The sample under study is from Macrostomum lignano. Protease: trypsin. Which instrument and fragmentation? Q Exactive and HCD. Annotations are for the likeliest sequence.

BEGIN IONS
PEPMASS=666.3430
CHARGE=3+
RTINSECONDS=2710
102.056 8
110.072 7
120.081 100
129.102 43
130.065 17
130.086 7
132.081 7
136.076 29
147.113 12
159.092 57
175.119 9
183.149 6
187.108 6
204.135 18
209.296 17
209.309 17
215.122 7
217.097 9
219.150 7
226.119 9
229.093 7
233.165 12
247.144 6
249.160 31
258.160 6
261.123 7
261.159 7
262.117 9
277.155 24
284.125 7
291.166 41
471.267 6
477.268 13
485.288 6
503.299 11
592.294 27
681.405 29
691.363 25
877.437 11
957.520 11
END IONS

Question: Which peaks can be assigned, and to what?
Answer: 147.113 = y1 +K; 204.135 = y2 +G; 291.166 = y3 +S; 477.268 = y5 +SV; 592.294 = y6 +D; 691.363 = y7 +V; 877.437 = y8 +W; 262.117 = b2 +FN; 503.299 = b4 +KL; 129.102 = y1-H2O; 130.086 = y1-NH3; 187.108 = y2-NH3; 485.288 = b4-H2O; 229.093 = int. NN; 233.165 = int. LF-CO; 261.159 = int. LF; 102.056 = E immonium; 120.081 = F immonium; 159.092 = W immonium

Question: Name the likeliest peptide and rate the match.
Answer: FNKLFINNEWVDSVSGK (99%)

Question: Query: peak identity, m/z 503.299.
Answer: m/z: 503.299 | Ion: b4 | Description: the first 4 residues (FNKL), charge 1+